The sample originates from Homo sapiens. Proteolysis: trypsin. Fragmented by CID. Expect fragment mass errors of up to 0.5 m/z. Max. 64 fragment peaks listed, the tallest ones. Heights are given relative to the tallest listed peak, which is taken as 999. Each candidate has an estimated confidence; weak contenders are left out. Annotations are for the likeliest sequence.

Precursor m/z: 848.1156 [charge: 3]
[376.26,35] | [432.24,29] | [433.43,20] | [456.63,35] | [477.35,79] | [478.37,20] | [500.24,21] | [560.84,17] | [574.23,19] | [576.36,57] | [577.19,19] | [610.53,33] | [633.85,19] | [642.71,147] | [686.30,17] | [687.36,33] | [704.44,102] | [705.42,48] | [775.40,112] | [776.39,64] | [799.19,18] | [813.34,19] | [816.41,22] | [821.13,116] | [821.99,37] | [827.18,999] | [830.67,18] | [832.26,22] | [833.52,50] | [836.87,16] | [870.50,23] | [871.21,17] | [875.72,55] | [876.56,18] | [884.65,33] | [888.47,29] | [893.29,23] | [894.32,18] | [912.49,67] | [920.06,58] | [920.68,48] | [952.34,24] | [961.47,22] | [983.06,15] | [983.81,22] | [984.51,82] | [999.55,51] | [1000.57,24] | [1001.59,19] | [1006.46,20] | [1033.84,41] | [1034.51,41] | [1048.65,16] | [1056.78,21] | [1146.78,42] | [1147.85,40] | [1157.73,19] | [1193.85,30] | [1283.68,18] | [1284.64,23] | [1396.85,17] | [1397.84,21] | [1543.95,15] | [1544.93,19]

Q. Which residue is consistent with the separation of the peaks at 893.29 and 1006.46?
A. Taking the difference yields 113.17, in agreement with leucine or isoleucine (L/I), residue mass 113.08.

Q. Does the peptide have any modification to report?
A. Yes, the peptide carries a TMT 6/10/11-plex tag on the N-terminus, oxidation on M3 and a TMT 6/10/11-plex tag on K18.

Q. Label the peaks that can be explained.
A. 376.26 [y1]; 432.24 [b2]; 477.35 [y2]; 478.37 [y2 13C]; 500.24 [y7^2]; 576.36 [y3]; 577.19 [y3 13C]; 642.71 [b9^2]; 687.36 [y4-17]; 704.44 [y4]; 705.42 [y4 13C]; 775.40 [y5]; 884.65 [b13^2]; 893.29 [b6]; 912.49 [y6]; 920.06 [b14^2]; 999.55 [y7]; 1000.57 [y7 13C]; 1006.46 [b7]; 1283.68 [b9]

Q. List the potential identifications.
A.
* [TMT6plex]-SDM[Oxidation]NTVLNYIFSHAQVTK[TMT6plex] (0.99)

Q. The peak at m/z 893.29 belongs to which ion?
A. At m/z 893.29: b6, corresponding to the first 6 residues (SDMNTV), charge 1+.

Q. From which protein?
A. Acetyl-CoA carboxylase 1 (ACACA, Q13085), residues 1019 to 1036.

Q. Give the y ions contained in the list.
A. y1, y2, y3, y4, y5, y6 and y7.

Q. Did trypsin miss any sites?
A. Missed cleavages: none.